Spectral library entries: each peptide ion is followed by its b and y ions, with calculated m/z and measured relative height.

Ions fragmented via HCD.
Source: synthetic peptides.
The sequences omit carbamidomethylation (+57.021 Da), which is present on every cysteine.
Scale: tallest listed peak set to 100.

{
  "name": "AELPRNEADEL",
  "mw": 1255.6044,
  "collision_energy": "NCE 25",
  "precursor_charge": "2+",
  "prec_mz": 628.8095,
  "data": [[132.102,35,"y1"],[201.087,85,"b2"],[261.145,11,"y2"],[314.171,39,"b3"],[376.171,10,"y3"],[472.228,12,"y8(2+)"],[498.741,27,"b9(2+)"],[528.770,26,"y9(2+)"],[563.262,85,"b10(2+)"],[810.410,18,"b7"],[881.448,37,"b8"],[943.448,100,"y8"],[996.474,65,"b9"],[1056.532,28,"y9"],[1125.517,58,"b10"]]
}

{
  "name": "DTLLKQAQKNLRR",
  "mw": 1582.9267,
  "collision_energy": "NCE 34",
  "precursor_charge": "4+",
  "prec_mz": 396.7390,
  "data": [[175.119,30,"y1"],[217.082,21,"b2"],[222.656,1,"y3(2+)"],[272.172,1,"y6(3+)"],[279.677,3,"y4(2+)"],[295.851,2,"y7(3+)"],[330.166,2,"b3"],[331.220,1,"y2"],[338.537,1,"y8(3+)"],[343.725,12,"y5(2+)"],[381.235,44,"y9(3+)"],[407.754,14,"y6(2+)"],[418.930,45,"y10(3+)"],[443.272,52,"y7(2+)"],[456.625,25,"y11(3+)"],[507.302,100,"y8(2+)"],[558.347,1,"y4"],[571.345,71,"b5"],[571.349,71,"y9(2+)"],[627.891,23,"y10(2+)"],[684.433,1,"y11(2+)"],[686.442,1,"y5"],[699.404,1,"b6"],[814.501,1,"y6"],[885.538,1,"y7"]]
}

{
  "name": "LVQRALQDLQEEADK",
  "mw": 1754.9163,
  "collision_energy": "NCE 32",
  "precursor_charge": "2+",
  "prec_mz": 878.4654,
  "data": [[147.113,46,"y1"],[213.160,8,"b2"],[262.140,56,"y2"],[333.177,56,"y3"],[462.219,39,"y4"],[462.767,18,"b8(2+)"],[497.319,14,"b4"],[519.309,8,"b9(2+)"],[568.357,7,"b5"],[583.338,9,"b10(2+)"],[591.262,31,"y5"],[647.859,12,"b11(2+)"],[681.441,26,"b6"],[712.381,7,"b12(2+)"],[719.321,17,"y6"],[772.389,9,"y13(2+)"],[805.413,3,"b14(2+)"],[809.499,31,"b7"],[821.923,6,"y14(2+)"],[832.405,42,"y7"],[924.526,100,"b8"],[947.432,16,"y8"],[1037.610,43,"b9"],[1075.490,8,"y9"],[1165.669,40,"b10"],[1259.611,9,"y11"],[1294.711,30,"b11"],[1423.754,34,"b12"],[1494.791,22,"b13"],[1609.818,35,"b14"]]
}

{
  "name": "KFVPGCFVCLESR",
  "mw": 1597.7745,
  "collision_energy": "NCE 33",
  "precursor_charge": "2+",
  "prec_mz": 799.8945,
  "data": [[175.119,3,"y1"],[262.151,10,"y2"],[276.171,7,"b2"],[375.239,27,"b3"],[391.194,2,"y3"],[472.292,1,"b4"],[504.278,2,"y4"],[529.313,1,"b5"],[535.742,1,"y8(2+)"],[548.259,1,"b9(2+)"],[612.779,17,"y10(2+)"],[662.313,5,"y11(2+)"],[664.308,7,"y5"],[689.344,1,"b6"],[763.377,6,"y6"],[910.445,6,"y7"],[1070.476,4,"y8"],[1127.497,10,"y9"],[1224.550,100,"y10"],[1323.618,9,"y11"],[1337.638,1,"b11"],[1470.687,5,"y12"]]
}

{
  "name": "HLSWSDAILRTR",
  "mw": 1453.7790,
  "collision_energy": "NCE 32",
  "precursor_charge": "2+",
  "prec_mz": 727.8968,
  "data": [[175.119,22,"y1"],[251.150,100,"b2"],[276.167,10,"y2"],[338.182,16,"b3"],[432.268,4,"y3"],[524.262,4,"b4"],[602.825,28,"y10(2+)"],[659.367,20,"y11(2+)"],[726.321,40,"b6"],[729.473,66,"y6"],[844.500,4,"y7"],[910.442,5,"b8"],[931.532,6,"y8"],[1117.611,8,"y9"],[1204.643,35,"y10"],[1317.727,8,"y11"]]
}

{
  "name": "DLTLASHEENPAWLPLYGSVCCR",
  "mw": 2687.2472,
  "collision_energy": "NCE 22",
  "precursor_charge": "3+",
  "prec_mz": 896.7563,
  "data": [[175.119,1,"y1"],[335.150,2,"y2"],[451.186,1,"y7(2+)"],[495.180,7,"y3"],[555.757,4,"b10(2+)"],[556.255,80,"y9(2+)"],[594.249,3,"y4"],[604.283,9,"b11(2+)"],[612.797,15,"y10(2+)"],[639.802,34,"b12(2+)"],[681.281,8,"y5"],[705.836,3,"y11(2+)"],[732.841,54,"b13(2+)"],[738.302,27,"y6"],[789.383,28,"b14(2+)"],[789.881,25,"y13(2+)"],[837.910,5,"b15(2+)"],[894.452,2,"b16(2+)"],[901.365,14,"y7"],[975.983,2,"b17(2+)"],[996.463,3,"b9"],[1004.494,1,"b18(2+)"],[1014.450,4,"y8"],[1110.506,15,"b10"],[1111.502,100,"y9"],[1224.586,10,"y10"],[1278.596,31,"b12"],[1410.666,4,"y11"],[1464.675,8,"b13"],[1577.759,21,"b14"],[1578.756,16,"y13"]]
}

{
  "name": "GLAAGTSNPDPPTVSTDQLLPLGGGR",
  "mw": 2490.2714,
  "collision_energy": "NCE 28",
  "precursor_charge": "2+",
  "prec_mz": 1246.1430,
  "data": [[175.119,3,"y1"],[232.140,3,"y2"],[242.150,4,"b3"],[289.162,3,"y3"],[313.187,3,"b4"],[346.183,11,"y4"],[459.267,3,"y5"],[471.256,6,"b6"],[556.320,100,"y6"],[558.288,4,"b7"],[669.404,16,"y7"],[672.331,13,"b8"],[769.384,2,"b9"],[782.488,3,"y8"],[804.441,46,"y16(2+)"],[884.411,23,"b10"],[967.503,7,"y19(2+)"],[1025.574,6,"y10"],[1061.542,2,"y21(2+)"],[1090.053,4,"y22(2+)"],[1125.572,4,"y23(2+)"],[1126.621,4,"y11"],[1213.654,25,"y12"],[1278.632,6,"b14"],[1312.722,3,"y13"],[1510.822,8,"y15"],[1607.875,87,"y16"],[1722.902,3,"y17"],[1819.955,28,"y18"],[1935.966,5,"b20"]]
}

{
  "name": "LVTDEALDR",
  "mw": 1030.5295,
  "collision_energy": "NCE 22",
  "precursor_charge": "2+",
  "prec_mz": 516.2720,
  "data": [[175.119,1,"y1"],[213.160,40,"b2"],[290.146,2,"y2"],[314.207,4,"b3"],[403.230,3,"y3"],[410.196,12,"y7(2+)"],[429.234,1,"b4"],[459.730,3,"y8(2+)"],[474.267,5,"y4"],[558.277,1,"b5"],[603.310,6,"y5"],[629.314,1,"b6"],[718.337,10,"y6"],[742.398,1,"b7"],[819.384,100,"y7"],[857.425,1,"b8"],[918.453,5,"y8"]]
}